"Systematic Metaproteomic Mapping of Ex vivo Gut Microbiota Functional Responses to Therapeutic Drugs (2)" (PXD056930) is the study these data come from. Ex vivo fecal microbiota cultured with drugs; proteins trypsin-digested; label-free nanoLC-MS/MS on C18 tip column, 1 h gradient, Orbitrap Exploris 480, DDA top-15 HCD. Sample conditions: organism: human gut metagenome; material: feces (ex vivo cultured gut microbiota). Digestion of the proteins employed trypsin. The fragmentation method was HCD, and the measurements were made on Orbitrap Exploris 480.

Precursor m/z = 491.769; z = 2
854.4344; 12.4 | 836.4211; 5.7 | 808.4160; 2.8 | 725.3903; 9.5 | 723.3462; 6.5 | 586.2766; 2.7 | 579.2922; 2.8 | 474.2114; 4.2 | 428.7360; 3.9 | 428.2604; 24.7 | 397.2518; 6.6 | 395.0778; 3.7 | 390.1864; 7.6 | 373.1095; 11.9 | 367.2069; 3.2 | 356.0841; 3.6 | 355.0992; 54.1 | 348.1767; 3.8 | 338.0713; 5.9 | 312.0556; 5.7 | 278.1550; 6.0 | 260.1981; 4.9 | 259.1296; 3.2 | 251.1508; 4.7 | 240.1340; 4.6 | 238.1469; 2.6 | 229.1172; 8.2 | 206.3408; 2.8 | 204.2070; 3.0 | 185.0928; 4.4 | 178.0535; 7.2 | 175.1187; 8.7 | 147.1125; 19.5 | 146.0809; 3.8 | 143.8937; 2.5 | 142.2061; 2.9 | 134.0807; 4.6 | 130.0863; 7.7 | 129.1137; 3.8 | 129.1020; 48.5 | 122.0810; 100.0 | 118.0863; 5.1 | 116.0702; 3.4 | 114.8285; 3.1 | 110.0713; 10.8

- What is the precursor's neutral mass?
  981.523 Da, found by subtracting 1.00728 from the m/z and multiplying the difference by 2.

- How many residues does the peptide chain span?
  Length: 8 residues.

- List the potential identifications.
  - KEAQEHLK [0.99]

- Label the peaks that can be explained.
  * 147.1125 = y1
* 260.1981 = y2
* 397.2518 = y3
* 725.3903 = y6
* 854.4344 = y7
* 586.2766 = b5
* 723.3462 = b6
* 836.4211 = b7
* 129.1020 = y1-H2O
* 130.0863 = y1-NH3
* 240.1340 = b2-H2O
* 110.0713 = Imm-H

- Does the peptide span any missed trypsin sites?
  The count is 1, after K1.

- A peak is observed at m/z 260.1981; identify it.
  You are looking at y2 at m/z 260.1981, which corresponds to the last 2 residues (LK), charge 1+.

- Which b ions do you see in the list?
  b5, b6 and b7.

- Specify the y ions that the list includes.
  y1, y2, y3, y6 and y7.